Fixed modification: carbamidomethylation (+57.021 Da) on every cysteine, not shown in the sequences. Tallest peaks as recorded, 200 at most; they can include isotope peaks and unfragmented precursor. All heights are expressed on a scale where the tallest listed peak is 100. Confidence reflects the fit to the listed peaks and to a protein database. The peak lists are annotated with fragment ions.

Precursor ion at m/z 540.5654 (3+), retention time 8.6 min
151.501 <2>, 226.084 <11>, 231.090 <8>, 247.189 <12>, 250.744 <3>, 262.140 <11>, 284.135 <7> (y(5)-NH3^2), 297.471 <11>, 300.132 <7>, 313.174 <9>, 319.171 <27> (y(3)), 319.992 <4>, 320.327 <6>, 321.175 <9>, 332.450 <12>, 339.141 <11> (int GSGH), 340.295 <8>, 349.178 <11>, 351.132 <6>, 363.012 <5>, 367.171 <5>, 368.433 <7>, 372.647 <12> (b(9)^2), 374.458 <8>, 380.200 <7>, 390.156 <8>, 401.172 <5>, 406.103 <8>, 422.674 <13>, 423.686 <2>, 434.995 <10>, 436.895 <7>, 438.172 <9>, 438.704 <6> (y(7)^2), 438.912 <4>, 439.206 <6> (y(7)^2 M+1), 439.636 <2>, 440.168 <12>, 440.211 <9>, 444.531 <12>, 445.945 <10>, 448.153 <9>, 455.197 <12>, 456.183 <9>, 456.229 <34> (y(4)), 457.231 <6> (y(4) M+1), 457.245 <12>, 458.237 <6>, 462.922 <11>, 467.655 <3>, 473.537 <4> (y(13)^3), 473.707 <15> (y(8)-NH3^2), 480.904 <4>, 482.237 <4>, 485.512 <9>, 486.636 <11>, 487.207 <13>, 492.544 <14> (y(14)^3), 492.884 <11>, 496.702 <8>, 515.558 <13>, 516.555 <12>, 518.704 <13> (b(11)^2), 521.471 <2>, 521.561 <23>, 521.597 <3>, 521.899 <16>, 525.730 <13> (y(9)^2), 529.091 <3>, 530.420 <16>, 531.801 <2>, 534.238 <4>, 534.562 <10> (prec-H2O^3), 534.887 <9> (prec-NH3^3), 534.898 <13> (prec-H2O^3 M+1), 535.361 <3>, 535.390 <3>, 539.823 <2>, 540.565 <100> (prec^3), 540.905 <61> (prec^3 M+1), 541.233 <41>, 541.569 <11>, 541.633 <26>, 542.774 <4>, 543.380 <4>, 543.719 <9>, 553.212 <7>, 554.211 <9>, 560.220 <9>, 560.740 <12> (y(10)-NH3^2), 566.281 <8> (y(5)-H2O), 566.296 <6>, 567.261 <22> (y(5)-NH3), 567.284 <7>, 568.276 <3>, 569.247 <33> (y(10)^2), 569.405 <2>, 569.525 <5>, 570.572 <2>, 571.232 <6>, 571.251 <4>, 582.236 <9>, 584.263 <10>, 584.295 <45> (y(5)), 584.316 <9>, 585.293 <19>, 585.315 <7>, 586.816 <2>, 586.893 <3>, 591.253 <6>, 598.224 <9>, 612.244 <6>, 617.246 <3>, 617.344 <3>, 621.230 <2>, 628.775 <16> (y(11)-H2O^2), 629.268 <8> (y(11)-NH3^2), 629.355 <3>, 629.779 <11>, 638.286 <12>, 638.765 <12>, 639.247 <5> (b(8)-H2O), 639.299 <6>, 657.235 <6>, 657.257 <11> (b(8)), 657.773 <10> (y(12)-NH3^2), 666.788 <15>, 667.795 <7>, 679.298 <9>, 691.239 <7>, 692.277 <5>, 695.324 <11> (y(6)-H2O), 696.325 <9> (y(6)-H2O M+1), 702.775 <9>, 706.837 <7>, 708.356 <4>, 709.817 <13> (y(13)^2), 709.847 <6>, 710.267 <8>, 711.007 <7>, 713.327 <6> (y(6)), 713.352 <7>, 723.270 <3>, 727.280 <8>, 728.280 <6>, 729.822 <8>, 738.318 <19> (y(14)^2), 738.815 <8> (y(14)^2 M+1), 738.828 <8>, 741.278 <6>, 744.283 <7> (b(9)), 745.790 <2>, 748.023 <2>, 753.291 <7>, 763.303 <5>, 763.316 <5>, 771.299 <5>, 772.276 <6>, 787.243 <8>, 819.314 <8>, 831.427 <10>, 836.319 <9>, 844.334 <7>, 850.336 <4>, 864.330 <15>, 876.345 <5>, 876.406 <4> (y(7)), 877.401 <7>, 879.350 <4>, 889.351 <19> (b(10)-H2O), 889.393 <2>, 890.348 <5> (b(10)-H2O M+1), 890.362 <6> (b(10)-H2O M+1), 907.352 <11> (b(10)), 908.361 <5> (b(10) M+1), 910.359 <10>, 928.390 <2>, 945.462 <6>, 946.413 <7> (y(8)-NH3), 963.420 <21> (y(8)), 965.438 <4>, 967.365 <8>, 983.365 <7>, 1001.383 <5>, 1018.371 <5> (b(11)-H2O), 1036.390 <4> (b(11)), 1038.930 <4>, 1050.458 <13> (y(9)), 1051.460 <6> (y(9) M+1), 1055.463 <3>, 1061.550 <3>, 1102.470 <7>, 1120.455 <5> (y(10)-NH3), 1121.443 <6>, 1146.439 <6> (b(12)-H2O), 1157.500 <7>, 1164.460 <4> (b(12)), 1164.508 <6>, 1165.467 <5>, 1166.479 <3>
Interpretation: GSGSGHSSSYEQHGSR - 0.99
PTMs: none
Matched intensity: 39%
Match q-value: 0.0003
Species: Homo sapiens
Observed mass: 1618.674 Da

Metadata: Species of origin: Homo sapiens. Conditions of this sample: strain: FreeStyle 293-F; material: cells; treatment: vehicle (DMSO); time: 10 min. Proteolytic enzyme: trypsin.